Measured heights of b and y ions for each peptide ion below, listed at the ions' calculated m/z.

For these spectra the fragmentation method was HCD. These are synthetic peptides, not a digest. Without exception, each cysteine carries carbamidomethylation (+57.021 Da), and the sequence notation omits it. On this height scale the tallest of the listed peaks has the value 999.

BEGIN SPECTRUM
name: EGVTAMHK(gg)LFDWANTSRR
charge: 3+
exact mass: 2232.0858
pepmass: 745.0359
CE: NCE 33
175.119 (230) [y1]
187.071 (320) [b2]
260.154 (20) [y4^2]
286.140 (100) [b3]
317.175 (20) [y5^2]
352.694 (30) [y6^2]
387.187 (50) [b4]
445.733 (829) [y7^2]
458.225 (60) [b5]
503.247 (60) [y8^2]
576.781 (100) [y9^2]
633.323 (320) [y10^2]
704.380 (50) [y6]
754.392 (470) [y11^2]
822.921 (909) [y12^2]
888.442 (709) [y13^2]
890.459 (380) [y7]
923.960 (739) [y14^2]
974.484 (999) [y15^2]
1024.018 (80) [y16^2]
1052.529 (70) [y17^2]
1343.641 (40) [b11]
END SPECTRUM

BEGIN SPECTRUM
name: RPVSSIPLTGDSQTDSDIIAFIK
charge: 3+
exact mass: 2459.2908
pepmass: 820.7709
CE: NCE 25
147.113 (110) [y1]
204.136 (30) [y3^2]
260.197 (160) [y2]
369.219 (130) [b7^2]
407.265 (150) [y3]
425.761 (70) [b8^2]
476.285 (140) [b9^2]
478.302 (270) [y4]
527.294 (40) [b5]
562.309 (120) [b11^2]
591.386 (110) [y5]
605.825 (120) [b12^2]
640.378 (999) [b6]
669.351 (70) [y12^2]
669.854 (70) [b13^2]
720.378 (130) [b14^2]
777.892 (30) [b15^2]
805.899 (110) [y15^2]
819.497 (80) [y7]
850.515 (370) [b8]
878.921 (110) [b17^2]
906.529 (170) [y8]
910.967 (360) [y17^2]
935.463 (60) [b18^2]
951.562 (210) [b9]
992.005 (40) [b19^2]
1008.584 (80) [b10]
1021.556 (350) [y9]
1027.524 (70) [b20^2]
1101.058 (70) [b21^2]
1122.604 (599) [y10]
1123.611 (480) [b11]
1210.643 (80) [b12]
1250.663 (130) [y11]
1337.695 (40) [y12]
1338.701 (90) [b13]
1452.722 (40) [y13]
1509.743 (90) [y14]
END SPECTRUM

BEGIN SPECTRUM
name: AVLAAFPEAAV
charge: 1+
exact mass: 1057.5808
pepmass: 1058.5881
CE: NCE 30
171.113 (40) [b2]
189.123 (20) [y2]
260.160 (40) [y3]
284.197 (200) [b3]
355.234 (360) [b4]
426.271 (500) [b5]
486.256 (999) [y5]
573.340 (170) [b6]
633.324 (250) [y6]
799.435 (30) [b8]
870.472 (40) [b9]
END SPECTRUM

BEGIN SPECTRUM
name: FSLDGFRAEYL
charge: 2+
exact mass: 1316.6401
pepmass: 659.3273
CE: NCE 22
132.102 (190) [y1]
235.108 (629) [b2]
295.165 (889) [y2]
348.192 (80) [b3]
424.208 (40) [y3]
463.219 (430) [b4]
495.245 (50) [y4]
512.248 (250) [b9^2]
520.240 (100) [b5]
542.277 (480) [y9^2]
585.793 (80) [y10^2]
593.780 (899) [b10^2]
651.346 (260) [y5]
667.309 (40) [b6]
798.414 (190) [y6]
823.410 (160) [b7]
855.436 (659) [y7]
894.447 (110) [b8]
970.463 (959) [y8]
1023.489 (999) [b9]
1083.547 (719) [y9]
1170.579 (290) [y10]
1186.553 (270) [b10]
END SPECTRUM

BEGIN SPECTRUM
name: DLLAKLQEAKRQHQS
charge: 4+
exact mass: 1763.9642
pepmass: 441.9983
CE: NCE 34
106.050 (360) [y1]
219.114 (20) [y5^3]
229.118 (440) [b2]
234.108 (100) [y2]
342.202 (30) [b3]
371.192 (30) [y9^3]
392.215 (50) [y6^2]
427.733 (110) [y7^2]
451.585 (340) [y11^3]
475.264 (569) [y12^3]
492.254 (100) [y8^2]
511.295 (20) [b13^3]
512.958 (749) [y13^3]
553.981 (20) [b14^3]
556.284 (290) [y9^2]
612.826 (999) [y10^2]
655.327 (80) [y5]
676.873 (599) [y11^2]
712.392 (490) [y12^2]
783.422 (80) [y6]
854.459 (60) [y7]
983.502 (50) [y8]
1111.560 (30) [y9]
END SPECTRUM

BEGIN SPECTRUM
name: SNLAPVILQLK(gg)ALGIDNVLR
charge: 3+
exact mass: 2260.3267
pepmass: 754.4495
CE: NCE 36
175.119 (70) [y1]
202.082 (999) [b2]
288.203 (30) [y2]
315.166 (500) [b3]
386.203 (60) [b4]
501.314 (200) [y4]
616.341 (80) [y5]
729.425 (60) [y6]
786.447 (450) [y7]
899.531 (230) [y8]
938.573 (30) [y16^2]
970.568 (390) [y9]
1212.706 (280) [y10]
1325.790 (240) [y11]
1453.849 (180) [y12]
1566.933 (140) [y13]
1680.017 (40) [y14]
END SPECTRUM